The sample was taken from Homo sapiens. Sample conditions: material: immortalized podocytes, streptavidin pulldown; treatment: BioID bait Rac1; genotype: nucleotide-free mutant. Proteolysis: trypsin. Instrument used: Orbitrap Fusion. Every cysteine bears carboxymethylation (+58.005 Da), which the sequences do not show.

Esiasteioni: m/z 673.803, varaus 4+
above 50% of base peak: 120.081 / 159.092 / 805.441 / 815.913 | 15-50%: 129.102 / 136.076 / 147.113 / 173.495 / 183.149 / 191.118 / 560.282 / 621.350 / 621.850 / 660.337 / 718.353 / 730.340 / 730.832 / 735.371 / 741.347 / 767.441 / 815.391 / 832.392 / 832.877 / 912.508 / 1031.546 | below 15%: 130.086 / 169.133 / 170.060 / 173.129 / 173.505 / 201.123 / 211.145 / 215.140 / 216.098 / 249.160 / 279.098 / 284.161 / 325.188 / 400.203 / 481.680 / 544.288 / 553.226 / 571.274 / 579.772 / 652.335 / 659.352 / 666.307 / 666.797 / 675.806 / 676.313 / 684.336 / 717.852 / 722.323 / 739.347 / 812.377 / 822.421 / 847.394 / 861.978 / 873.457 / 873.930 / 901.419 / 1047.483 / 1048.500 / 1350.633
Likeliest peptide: SSSQYIESFWQSSQSQNFTAHDK
Certainty: 0.90
Mods: none; Chemical formula: C117H166N32O42; Calculated monoisotopic mass: 2691.1837 Da; Intensity explained: 31%; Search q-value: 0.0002; From protein: Torsin-1A-interacting protein 1 (TOR1AIP1, Q5JTV8); Residues: 252-274; Organism: Homo sapiens; Precursor neutral mass: 2691.183 Da; Residues whose order the peaks leave open: S1-Y5, E7-W10, Q11-Q14, S15-Q16, T19-D22
Annotated peaks:
mz,ion
120.081,imm(F)
129.102,y1-H2O
130.086,y1-NH3
136.076,imm(Y)
147.113,y1
159.092,imm(W)
553.226,b5
571.274,y5
579.772,y10-NH3++
666.307,b6
666.797,y12-NH3++
676.313,y17+++
718.353,y6
730.340,y13-H2O++
730.832,y13-NH3++
739.347,y13++
832.392,y7
1047.483,y9